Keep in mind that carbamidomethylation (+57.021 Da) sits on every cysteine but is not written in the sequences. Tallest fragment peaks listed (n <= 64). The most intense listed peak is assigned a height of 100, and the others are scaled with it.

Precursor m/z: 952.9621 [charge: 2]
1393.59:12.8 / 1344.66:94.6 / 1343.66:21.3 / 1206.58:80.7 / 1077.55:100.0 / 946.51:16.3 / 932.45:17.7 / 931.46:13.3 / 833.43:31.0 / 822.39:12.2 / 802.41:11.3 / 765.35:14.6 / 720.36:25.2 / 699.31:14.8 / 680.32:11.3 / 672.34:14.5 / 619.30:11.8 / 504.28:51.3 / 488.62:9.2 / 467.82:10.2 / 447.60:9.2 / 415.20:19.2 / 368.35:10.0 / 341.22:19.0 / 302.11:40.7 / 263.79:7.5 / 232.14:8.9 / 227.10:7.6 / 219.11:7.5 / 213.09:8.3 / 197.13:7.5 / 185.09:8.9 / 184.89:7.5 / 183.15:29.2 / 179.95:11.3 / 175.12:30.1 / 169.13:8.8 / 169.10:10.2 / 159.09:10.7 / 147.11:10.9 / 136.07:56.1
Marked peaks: y1 (175.12), y4 (504.28), y5 (619.30), y6 (720.36), y7 (833.43), y8 (946.51), y9 (1077.55), y10 (1206.58), y11 (1343.66), y11^2+ (672.34), y13^2+ (802.41), b2 (302.11), b3 (415.20), b5 (699.31), b13^2+ (822.39), imm(W) (159.09)
Top candidate: WDLFHEMLLTDELSR
Assignment confidence: 99%
Calculated mass: 1903.9138 Da
Error: -2.2 ppm
Backbone bonds with an ion: 12 of 14
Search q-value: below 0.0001
Neutral mass: 1903.910 Da
Order not fixed by the main ion series: W1-D2, E12-L13

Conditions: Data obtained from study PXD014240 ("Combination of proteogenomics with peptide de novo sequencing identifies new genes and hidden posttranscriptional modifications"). The biological source of the sample is Sordaria macrospora. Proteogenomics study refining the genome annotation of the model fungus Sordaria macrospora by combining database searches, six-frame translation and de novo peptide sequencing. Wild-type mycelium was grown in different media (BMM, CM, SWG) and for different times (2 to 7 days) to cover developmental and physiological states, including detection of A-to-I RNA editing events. Recorded for this sample: strain: R19027 (wild type); genotype: wild type; genome: PRJNA391581; material: mycelium; time: 7 days; medium: BMM liquid medium; method: trypsin digestion, pH 8. Peptides were generated by digestion with trypsin.